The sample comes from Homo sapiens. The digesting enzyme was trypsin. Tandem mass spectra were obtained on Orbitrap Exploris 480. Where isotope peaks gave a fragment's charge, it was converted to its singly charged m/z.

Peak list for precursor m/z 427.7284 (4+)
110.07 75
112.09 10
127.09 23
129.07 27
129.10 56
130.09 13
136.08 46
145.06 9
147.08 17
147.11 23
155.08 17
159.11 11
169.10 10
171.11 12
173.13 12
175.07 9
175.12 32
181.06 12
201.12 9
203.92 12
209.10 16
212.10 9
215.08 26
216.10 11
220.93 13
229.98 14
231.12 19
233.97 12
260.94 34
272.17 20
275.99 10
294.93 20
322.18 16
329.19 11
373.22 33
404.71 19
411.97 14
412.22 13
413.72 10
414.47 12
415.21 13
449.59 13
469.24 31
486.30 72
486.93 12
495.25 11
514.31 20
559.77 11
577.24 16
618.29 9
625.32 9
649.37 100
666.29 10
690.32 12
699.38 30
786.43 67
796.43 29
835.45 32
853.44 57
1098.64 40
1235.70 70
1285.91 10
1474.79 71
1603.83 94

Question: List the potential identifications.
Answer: SQEQHALKHYLTPR, 99%

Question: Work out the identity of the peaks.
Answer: imm H (110.07) | imm R-17 (112.09) | imm Y (136.08) | y(1) (175.12) | HA internal (209.10) | b(2) (216.10) | y(2) (272.17) | HAL internal (322.18) | y(3) (373.22) | y(4) (486.30) | y(8)^2 (514.31) | y(5) (649.37) | y(6) (786.43) | y(9) (1098.64) | y(10) (1235.70) | y(12)-18 (1474.79) | y(13)-17 (1603.83)

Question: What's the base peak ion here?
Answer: m/z 649.37 is y(5): the last 5 residues (YLTPR), charge 1+.

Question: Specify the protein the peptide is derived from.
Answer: Ubiquitin carboxyl-terminal hydrolase 16 (USP16, Q9Y5T5), residues 86 to 99.

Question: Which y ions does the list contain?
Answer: y1, y2, y3, y4, y5, y6, y8, y9 and y10.